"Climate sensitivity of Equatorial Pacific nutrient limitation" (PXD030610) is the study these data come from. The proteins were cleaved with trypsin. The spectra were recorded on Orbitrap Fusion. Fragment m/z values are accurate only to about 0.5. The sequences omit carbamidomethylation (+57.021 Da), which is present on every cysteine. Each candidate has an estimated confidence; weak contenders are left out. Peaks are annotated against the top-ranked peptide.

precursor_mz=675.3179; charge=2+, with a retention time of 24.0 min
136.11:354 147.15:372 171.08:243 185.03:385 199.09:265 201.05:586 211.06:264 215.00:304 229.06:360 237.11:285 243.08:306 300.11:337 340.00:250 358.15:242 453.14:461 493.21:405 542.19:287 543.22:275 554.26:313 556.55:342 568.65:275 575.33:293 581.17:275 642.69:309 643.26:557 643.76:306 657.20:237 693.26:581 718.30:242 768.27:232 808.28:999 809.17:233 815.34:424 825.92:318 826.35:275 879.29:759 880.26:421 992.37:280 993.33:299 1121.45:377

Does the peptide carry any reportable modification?
Yes - oxidation on M10.

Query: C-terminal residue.
That is lysine (K).

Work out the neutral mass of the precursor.
By the relation M = (m/z − 1.00728) × 2, M is 1348.621 Da.

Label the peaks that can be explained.
* 147.15 = y1
* 493.21 = y4
* 693.26 = y6
* 808.28 = y7
* 879.29 = y8
* 992.37 = y9
* 1121.45 = y10
* 229.06 = b2
* 358.15 = b3
* 542.19 = b5
* 657.20 = b6
* 211.06 = b2-H2O
* 340.00 = b3-H2O
* 453.14 = b4-H2O
* 201.05 = a2
* 809.17 = y7 13C
* 880.26 = y8 13C

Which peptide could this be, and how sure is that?
EVELADAEAM(ox)QK
Probability correct: 99%

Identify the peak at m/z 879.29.
m/z 879.29 is labelled y8, which refers to the last 8 residues (ADAEAMQK), charge 1+.

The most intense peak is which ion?
Assignment for m/z 808.28: y7, i.e. the last 7 residues (DAEAMQK), charge 1+.